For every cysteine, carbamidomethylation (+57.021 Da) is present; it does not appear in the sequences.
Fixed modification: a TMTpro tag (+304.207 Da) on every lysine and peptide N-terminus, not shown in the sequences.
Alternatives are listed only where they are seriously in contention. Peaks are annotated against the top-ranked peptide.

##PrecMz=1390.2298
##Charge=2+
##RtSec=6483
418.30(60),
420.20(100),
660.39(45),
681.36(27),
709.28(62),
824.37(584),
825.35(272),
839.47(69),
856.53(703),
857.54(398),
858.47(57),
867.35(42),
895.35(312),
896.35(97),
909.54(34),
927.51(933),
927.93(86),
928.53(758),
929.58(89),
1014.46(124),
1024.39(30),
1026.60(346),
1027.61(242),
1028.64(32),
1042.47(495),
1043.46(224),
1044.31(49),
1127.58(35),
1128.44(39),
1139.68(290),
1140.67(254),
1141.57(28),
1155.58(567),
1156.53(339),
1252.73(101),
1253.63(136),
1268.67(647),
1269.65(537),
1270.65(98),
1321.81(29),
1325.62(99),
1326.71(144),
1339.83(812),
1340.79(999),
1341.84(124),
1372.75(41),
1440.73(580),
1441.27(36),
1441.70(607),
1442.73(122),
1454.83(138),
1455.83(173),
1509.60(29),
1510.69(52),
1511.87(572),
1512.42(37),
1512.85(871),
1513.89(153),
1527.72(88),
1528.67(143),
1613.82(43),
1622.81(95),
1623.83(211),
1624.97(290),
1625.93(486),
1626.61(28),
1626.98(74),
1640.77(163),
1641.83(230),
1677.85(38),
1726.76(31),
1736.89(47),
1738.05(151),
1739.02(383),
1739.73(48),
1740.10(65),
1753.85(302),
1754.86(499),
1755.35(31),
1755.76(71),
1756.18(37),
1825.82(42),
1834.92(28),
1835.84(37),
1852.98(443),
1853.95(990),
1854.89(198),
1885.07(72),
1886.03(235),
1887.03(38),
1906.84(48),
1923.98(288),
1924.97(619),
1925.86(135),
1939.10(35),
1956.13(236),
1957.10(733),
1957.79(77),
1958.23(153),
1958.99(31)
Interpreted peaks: {"418.30": "y4", "660.39": "y6", "856.53": "y8", "927.51": "y9", "1026.60": "y10", "1139.68": "y11", "1252.73": "y12", "1339.83": "y13", "1454.83": "y14", "1511.87": "y15", "1624.97": "y16", "1738.05": "y17", "1885.07": "y18", "1956.13": "y19", "420.20": "b1", "709.28": "b3", "824.37": "b4", "895.35": "b5", "1042.47": "b6", "1155.58": "b7", "1268.67": "b8", "1325.62": "b9", "1440.73": "b10", "1527.72": "b11", "1640.77": "b12", "1753.85": "b13", "1852.98": "b14", "1923.98": "b15", "839.47": "y8-NH3", "909.54": "y9-H2O", "1321.81": "y13-H2O", "1939.10": "y19-NH3", "1024.39": "b6-H2O", "1509.60": "b11-H2O", "1510.69": "b11-NH3", "1622.81": "b12-H2O", "1736.89": "b13-NH3", "1834.92": "b14-H2O", "681.36": "a3", "867.35": "a5", "1014.46": "a6", "1127.58": "a7", "825.35": "b4 M+1", "857.54": "y8 M+1", "896.35": "b5 M+1", "1027.61": "y10 M+1", "1043.46": "b6 M+1", "1140.67": "y11 M+1", "1156.53": "b7 M+1", "1269.65": "b8 M+1"}
Peptide: DCEDAFLLGDSLLVAPVLESGVR (firm)
Modifications: only the fixed ones
Molecular formula: C116[13C]7H200N28[15N]2O40S
Theoretical neutral mass: 2778.4434 Da
Precursor error: +0.6 ppm
Explained intensity: 55%
Organism: Streptomyces formicae
Neutral mass: 2778.445 Da
Stretches of unproven order: C2-E3, P16-V17, L18-E19, S20-R23

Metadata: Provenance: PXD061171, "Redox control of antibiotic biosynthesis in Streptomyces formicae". The biological material was derived from Streptomyces formicae. Protein cleavage by trypsin. Precursors were fragmented using CID; instrument: Orbitrap Eclipse. Fragment tolerance: 0.5 m/z.